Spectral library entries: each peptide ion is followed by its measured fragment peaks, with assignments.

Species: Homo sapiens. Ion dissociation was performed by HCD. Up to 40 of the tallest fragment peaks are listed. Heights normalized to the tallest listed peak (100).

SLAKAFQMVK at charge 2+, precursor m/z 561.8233
120.082 : 11 <immonium F>
128.108 : 4
129.103 : 80 <y1-H2O+>
130.087 : 21 <y1-NH3+>
147.114 : 27 <y1+>
155.118 : 5
173.129 : 100 <a2+>
191.119 : 3 <internal AF-CO>
200.140 : 24 <internal AK>
201.124 : 44 <b2+>
219.114 : 3 <internal AF>
228.172 : 3 <y2-H2O+>
246.183 : 12 <y2+>
254.151 : 3 <b3-H2O+>
272.161 : 6 <b3+>
276.136 : 8 <internal FQ>
347.174 : 15 <internal AFQ>
359.178 : 3 <internal QMV>
377.222 : 10 <y3+>
407.177 : 5 <internal FQM>
426.245 : 3 <y7++>
453.283 : 5 <b5-H2O+>
458.241 : 3
471.296 : 7 <b5+>
478.211 : 10 <internal AFQM>
488.256 : 4 <y4-NH3+>
505.281 : 6 <y4+>
546.303 : 6
577.284 : 4
606.312 : 4
618.363 : 3 <b6+>
652.352 : 18 <y5+>
677.345 : 6
705.379 : 4
723.389 : 48 <y6+>
746.422 : 10 <b7+>
776.419 : 5
851.486 : 14 <y7+>
877.467 : 5 <b8+>
922.519 : 16 <y8+>
Reliability: 99%

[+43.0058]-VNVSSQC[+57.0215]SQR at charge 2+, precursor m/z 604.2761
110.072 : 56
115.087 : 38 <a1+>
120.081 : 15
127.087 : 12
129.103 : 74
130.087 : 15
136.076 : 12
143.082 : 46 <b1+>
147.113 : 29
175.119 : 50 <y1+>
178.052 : 11
186.124 : 20
190.053 : 13
195.088 : 16
212.103 : 18
214.119 : 34
218.150 : 12
230.112 : 19
240.098 : 17 <b2-NH3+>
257.124 : 51 <b2+>
261.155 : 21
266.124 : 12
278.153 : 12
301.128 : 29
303.146 : 45
319.173 : 11
356.192 : 12 <b3+>
388.697 : 27
506.245 : 21
550.239 : 12 <y4+>
560.346 : 16
586.329 : 19
587.304 : 17
631.327 : 20
631.828 : 23
765.332 : 29 <y6+>
776.384 : 11
852.362 : 100 <y7+>
951.434 : 16 <y8+>
1065.470 : 19 <y9+>
Reliability: 99%

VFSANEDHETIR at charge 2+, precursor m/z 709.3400
110.072 : 100 <immonium H>
120.081 : 93 <immonium F>
129.103 : 60
130.087 : 13
147.113 : 16
158.093 : 11 <y1-NH3+>
160.079 : 13
175.119 : 70 <y1+>
200.103 : 16
219.150 : 32 <a2+>
244.129 : 37
255.019 : 14
261.156 : 14
283.143 : 13
299.173 : 17
328.181 : 59
337.023 : 33
385.693 : 15 <y6++>
389.251 : 78 <y3+>
408.222 : 11
410.227 : 19
454.979 : 12
507.233 : 15 <y8++>
518.294 : 88 <y4+>
542.754 : 15 <y9++>
577.751 : 13 <y10-NH3++>
586.271 : 46 <y10++>
655.352 : 100 <y5+>
659.806 : 16 <y11++>
676.617 : 11
700.823 : 15 <parent-NH3++>
770.374 : 45 <y6+>
899.429 : 47 <y7+>
942.973 : 34
943.478 : 45
1013.453 : 40 <y8+>
1014.465 : 40 <y8+ isotope>
1084.506 : 36 <y9+>
1171.540 : 46 <y10+>
1278.697 : 12
Reliability: 99%

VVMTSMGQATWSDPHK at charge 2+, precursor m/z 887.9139
104.053 : 19 <immonium M>
110.072 : 18 <immonium H>
129.102 : 19 <y1-H2O+>
171.149 : 54 <a2+>
175.119 : 15
199.144 : 67 <b2+>
235.119 : 30 <internal PH>
251.150 : 52
284.171 : 15 <y2+>
302.116 : 14
350.219 : 32
363.214 : 16 <y3-H2O+>
381.224 : 100 <y3+>
424.286 : 16
442.296 : 19
458.289 : 32
460.306 : 19
476.300 : 20
478.311 : 16
583.282 : 16 <y5+>
591.344 : 16
609.358 : 21
625.352 : 34
627.366 : 14
645.376 : 14
735.398 : 14
769.363 : 17 <y6+>
869.417 : 22
870.412 : 31 <y7+>
941.445 : 21 <y8+>
1040.512 : 53
1111.550 : 27
1126.527 : 49 <y10+>
1130.680 : 19
1257.565 : 20 <y11+>
1297.621 : 22
1344.601 : 26 <y12+>
1425.692 : 21
1445.644 : 16 <y13+>
1524.759 : 19
Reliability: 99%

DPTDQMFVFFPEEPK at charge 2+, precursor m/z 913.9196
120.081 : 3 <immonium F>
129.102 : 5 <y1-H2O+>
147.113 : 3 <y1+>
185.092 : 4 <a2+>
199.107 : 3 <internal PT>
226.155 : 12 <y2-H2O+>
244.165 : 28 <y2+>
278.113 : 3
296.124 : 12 <b3-H2O+>
314.135 : 19 <b3+>
327.130 : 4
355.198 : 13 <y3-H2O+>
356.146 : 13 <internal PEE>
373.209 : 3 <y3+>
411.152 : 5 <b4-H2O+>
429.162 : 14 <b4+>
442.196 : 6 <internal PTDQ>
460.165 : 3
540.200 : 4 <b5-NH3+>
548.643 : 3
557.222 : 21 <b5+>
595.257 : 4
599.304 : 100 <y5+>
612.262 : 4
638.873 : 3
688.258 : 23 <b6+>
700.038 : 4
732.390 : 4
746.375 : 33 <y6+>
835.335 : 18 <b7+>
893.441 : 53 <y7+>
934.402 : 18 <b8+>
992.505 : 20 <y8+>
1081.463 : 11 <b9+>
1139.580 : 25 <y9+>
1141.594 : 6
1228.538 : 7 <b10+>
1270.622 : 14 <y10+>
1271.631 : 15 <y10+ isotope>
1398.688 : 6 <y11+>
Reliability: 99%